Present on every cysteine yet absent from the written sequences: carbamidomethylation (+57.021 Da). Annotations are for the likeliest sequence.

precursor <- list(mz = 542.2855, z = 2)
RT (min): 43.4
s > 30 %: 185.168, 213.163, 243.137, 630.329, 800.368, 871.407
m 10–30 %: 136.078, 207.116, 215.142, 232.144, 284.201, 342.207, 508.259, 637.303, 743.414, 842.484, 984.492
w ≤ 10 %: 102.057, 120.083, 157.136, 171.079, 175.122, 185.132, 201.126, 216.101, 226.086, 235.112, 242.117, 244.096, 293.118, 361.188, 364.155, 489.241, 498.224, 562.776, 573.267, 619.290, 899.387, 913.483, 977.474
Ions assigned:
mz,ion
871.407,y7
185.168,a2
213.163,b2
800.368,y6
232.144,y2
637.303,y5
508.259,y4
136.078,immonium Y
284.201,b3
984.492,y8
207.116,int(AY-28)
157.136,int(LA-28)
120.083,immonium F
235.112,int(AY)
185.132,int(LA)
175.122,y1
102.057,immonium E
361.188,y3
293.118,int(YE)
364.155,int(AYE)
619.290,y5-18
Assignment: VLAYEFEGR
ID confidence: 99%
Mods: none | Formula: C50H74N12O15 | Monoisotopic mass: 1082.5397 Da | Precursor mass error: +15.5 ppm | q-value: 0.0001
Probably mixed in: LEVISPVDGR (2+, m/z 542.81): b2 243.137, b3 342.207, y6 630.329, y7 743.414, y8 842.484

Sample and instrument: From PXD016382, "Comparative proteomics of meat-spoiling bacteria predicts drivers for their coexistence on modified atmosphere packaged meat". Sample details: material: bacterial cells; medium: meat simulation medium; time: exponential growth phase. Digest: trypsin. MS instrument: Q Exactive HF-X | fragmentation: HCD.